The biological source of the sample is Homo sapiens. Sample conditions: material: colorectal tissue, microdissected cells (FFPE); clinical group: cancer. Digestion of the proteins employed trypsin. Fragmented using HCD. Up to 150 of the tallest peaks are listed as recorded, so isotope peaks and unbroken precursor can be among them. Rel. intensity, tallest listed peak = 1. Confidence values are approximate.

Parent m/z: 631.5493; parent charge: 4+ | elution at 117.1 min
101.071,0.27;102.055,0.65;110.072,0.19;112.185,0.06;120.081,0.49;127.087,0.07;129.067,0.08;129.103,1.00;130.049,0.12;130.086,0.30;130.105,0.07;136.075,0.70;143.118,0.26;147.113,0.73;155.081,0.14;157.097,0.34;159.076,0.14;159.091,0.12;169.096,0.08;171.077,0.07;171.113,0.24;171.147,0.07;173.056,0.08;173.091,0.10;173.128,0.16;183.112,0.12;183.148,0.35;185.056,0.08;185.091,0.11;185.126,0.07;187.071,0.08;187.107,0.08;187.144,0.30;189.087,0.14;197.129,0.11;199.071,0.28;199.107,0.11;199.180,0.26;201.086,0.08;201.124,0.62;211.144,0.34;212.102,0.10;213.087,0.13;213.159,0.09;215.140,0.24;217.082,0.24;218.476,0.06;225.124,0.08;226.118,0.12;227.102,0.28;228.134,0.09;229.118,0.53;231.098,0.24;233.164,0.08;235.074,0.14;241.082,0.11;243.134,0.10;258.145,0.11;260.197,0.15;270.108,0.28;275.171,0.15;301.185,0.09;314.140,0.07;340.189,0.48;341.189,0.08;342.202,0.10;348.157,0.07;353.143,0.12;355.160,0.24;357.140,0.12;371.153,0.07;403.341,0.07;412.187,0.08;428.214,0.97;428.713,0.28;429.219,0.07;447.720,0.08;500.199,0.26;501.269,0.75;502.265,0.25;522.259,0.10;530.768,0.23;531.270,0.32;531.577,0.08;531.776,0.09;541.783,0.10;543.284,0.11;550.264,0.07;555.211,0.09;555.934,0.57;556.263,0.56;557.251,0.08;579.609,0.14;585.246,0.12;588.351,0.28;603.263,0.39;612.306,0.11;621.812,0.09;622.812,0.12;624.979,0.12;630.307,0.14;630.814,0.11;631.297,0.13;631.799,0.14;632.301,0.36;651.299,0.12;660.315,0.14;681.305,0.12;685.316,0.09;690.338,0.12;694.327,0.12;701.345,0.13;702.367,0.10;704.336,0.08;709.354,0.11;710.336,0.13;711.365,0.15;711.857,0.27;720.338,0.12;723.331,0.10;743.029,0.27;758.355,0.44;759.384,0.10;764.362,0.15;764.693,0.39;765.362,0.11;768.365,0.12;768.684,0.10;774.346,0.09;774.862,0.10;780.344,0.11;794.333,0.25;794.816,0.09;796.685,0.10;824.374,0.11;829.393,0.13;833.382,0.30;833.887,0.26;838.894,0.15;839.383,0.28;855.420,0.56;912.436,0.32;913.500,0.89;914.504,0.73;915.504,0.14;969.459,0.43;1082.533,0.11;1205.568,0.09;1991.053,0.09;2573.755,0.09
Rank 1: VETGSEPGDTEPLELGGPGAEPEQK (prob. 0.99)
Modified residues: none
Elemental formula: C106H167N27O44
Monoisotopic mass: 2522.1660 Da
Error: +0.8 ppm
Protein's organism: Homo sapiens
Precursor neutral mass: 2522.168 Da
Annotated peaks:
ion	m/z
imm(Q)	101.071
imm(E)	102.055
y1-H2O	129.103
y1-NH3	130.086
y1-H2O M+1	130.105
y1	147.113
a2	201.124
internal GGP	212.102
internal PGA	226.118
internal LGG	228.134
b2	229.118
y2-NH3	258.145
internal PGD	270.108
y2	275.171
internal EPL	340.189
internal EPL M+1	341.189
internal PEQ	355.160
internal GSEP	371.153
y8 2+	428.214
y8 2+ M+1	428.713
y9-H2O 2+	447.720
internal PGDTE	500.199
y4	501.269
y11 2+	541.783
b6-H2O	585.246
b6	603.263
y5-H2O	612.306
y6	701.345
y14-H2O 2+	702.367
y14 2+	711.365
y7	758.355
y8	855.420
y9	912.436
y10	969.459
y11	1082.533